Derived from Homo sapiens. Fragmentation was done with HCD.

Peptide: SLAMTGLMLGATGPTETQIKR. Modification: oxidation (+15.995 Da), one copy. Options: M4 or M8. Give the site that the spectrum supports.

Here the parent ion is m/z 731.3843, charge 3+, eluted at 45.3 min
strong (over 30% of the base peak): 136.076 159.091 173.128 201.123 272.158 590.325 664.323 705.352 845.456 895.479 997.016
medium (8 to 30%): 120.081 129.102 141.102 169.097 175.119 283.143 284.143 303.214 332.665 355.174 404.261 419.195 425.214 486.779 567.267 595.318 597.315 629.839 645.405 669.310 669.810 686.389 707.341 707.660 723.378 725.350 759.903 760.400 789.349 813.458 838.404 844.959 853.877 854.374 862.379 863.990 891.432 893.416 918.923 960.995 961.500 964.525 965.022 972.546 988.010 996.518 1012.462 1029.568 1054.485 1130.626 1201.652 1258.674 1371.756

Modified at M8: SLAMTGLM[Oxidation]LGATGPTETQIKR. M8 fits y_14²⁺ at 759.903, y_16²⁺ at 844.959 and y_17²⁺ at 895.479; the alternative, M4, fails to.

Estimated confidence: 99%
Peaks accounted for: 173.128 -> a_2, 175.119 -> y_1, 201.123 -> b_2, 272.158 -> b_3, 303.214 -> y_2, 419.195 -> internal TGLM[Oxidation], 486.779 -> y_8²⁺, 629.839 -> y_12²⁺, 645.405 -> y_5, 686.389 -> y_13²⁺, 759.903 -> y_14²⁺, 760.400 -> y_14²⁺+i, 844.959 -> y_16²⁺, 845.456 -> y_16²⁺+i, 895.479 -> y_17²⁺, 960.995 -> y_18²⁺, 961.500 -> y_18²⁺+i, 972.546 -> y_8, 988.010 -> y_19-NH3²⁺, 996.518 -> y_19²⁺, 997.016 -> y_19²⁺+i, 1029.568 -> y_9, 1130.626 -> y_10, 1201.652 -> y_11, 1258.674 -> y_12, 1371.756 -> y_13